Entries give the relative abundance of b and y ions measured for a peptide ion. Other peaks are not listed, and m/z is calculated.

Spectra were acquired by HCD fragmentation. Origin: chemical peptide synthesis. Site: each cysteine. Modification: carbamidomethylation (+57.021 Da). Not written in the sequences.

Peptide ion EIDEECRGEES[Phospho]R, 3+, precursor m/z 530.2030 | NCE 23
175.119[0.020] y1
243.134[0.060] b2
342.117[0.020] y2
407.166[0.090] y6²⁺
471.160[0.030] y3
487.181[0.290] y7²⁺
551.703[0.400] y8²⁺
616.224[0.300] y9²⁺
657.224[0.060] y5
673.738[1.000] y10²⁺
730.280[0.020] y11²⁺

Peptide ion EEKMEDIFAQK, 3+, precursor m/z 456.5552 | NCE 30
147.113[0.150] y1
247.142[0.130] y4²⁺
275.171[0.160] y2
303.684[0.020] y5²⁺
346.208[0.520] y3
387.187[0.010] b3
493.277[1.000] y4
518.228[0.030] b4
555.287[0.030] y9²⁺
606.361[0.080] y5
647.271[0.020] b5
721.388[0.060] y6
762.297[0.150] b6
850.430[0.020] y7
875.382[0.020] b7
981.471[0.020] y8

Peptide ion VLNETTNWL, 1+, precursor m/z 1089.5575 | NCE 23
318.181[0.030] y2
327.203[0.020] b3
432.224[0.030] y3
456.245[0.080] b4
533.272[0.070] y4
557.293[0.130] b5
634.320[0.100] y5
658.341[0.140] b6
763.362[0.050] y6
772.384[0.400] b7
877.405[0.120] y7
958.463[1.000] b8